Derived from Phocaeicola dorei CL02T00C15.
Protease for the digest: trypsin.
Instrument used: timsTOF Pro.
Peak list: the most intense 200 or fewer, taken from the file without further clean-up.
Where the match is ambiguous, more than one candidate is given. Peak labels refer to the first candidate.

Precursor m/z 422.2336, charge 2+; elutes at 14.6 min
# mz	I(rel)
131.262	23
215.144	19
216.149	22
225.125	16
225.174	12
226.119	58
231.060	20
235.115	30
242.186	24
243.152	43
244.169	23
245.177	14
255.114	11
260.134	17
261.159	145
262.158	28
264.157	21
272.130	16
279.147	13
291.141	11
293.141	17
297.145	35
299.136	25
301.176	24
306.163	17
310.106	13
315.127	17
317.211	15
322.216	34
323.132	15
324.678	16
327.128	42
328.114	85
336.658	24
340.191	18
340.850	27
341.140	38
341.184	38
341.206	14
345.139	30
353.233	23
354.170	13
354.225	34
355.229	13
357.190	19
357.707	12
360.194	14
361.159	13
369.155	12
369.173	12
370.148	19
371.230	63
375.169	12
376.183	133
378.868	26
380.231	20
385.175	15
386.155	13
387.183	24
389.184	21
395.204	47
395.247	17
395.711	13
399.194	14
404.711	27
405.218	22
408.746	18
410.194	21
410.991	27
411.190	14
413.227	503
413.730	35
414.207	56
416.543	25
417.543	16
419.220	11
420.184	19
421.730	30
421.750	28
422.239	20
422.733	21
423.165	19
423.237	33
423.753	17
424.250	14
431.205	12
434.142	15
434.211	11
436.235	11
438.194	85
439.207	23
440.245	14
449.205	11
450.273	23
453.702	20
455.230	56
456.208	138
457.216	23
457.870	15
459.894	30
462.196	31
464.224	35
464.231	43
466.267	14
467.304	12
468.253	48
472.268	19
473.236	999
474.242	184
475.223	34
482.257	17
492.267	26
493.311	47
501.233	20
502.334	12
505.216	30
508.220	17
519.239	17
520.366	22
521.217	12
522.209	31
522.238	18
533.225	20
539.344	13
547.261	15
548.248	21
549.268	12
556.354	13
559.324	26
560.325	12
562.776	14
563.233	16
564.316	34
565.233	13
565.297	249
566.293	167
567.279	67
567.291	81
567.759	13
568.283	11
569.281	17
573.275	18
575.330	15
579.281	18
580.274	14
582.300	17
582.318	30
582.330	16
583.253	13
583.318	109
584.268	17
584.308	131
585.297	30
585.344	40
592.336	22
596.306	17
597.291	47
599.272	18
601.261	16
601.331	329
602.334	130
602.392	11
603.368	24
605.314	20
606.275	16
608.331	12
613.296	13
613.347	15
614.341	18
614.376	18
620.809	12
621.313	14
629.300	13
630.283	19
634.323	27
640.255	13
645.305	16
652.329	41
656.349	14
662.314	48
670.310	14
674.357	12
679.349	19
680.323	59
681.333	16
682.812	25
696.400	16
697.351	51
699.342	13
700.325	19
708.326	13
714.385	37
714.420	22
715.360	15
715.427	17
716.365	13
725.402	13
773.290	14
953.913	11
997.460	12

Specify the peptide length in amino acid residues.
7 residues in total.

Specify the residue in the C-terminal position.
The residue is lysine (K).

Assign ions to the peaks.
261.159 → y2+ +NK
376.183 → y3+ +D
473.236 → y4+ +P
601.331 → y5+ +K
714.420 → y6+ +L
357.707 → y6++
371.230 → b3+ +ELK
583.318 → b5+ +PD
697.351 → b6+ +N
455.230 → y4-H2O+
456.208 → y4-NH3+
584.308 → y5-NH3+
696.400 → y6-H2O+
225.125 → b2-H2O+
450.273 → b4-H2O+
565.297 → b5-H2O+
566.293 → b5-NH3+
679.349 → b6-H2O+
680.323 → b6-NH3+
215.144 → a2+
413.227 → parent-H2O++
242.186 → int LK
327.128 → int PDN
341.184 → int KPD
413.730 → parent-H2O++ isotope
457.216 → y4-NH3+ isotope
474.242 → y4+ isotope
567.291 → b5-NH3+ isotope
602.334 → y5+ isotope
715.427 → y6+ isotope

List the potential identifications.
ELKPDNK (prob. 99%)

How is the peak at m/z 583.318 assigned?
You are looking at b5+ at m/z 583.318, which corresponds to the first 5 residues (ELKPD), charge 1+.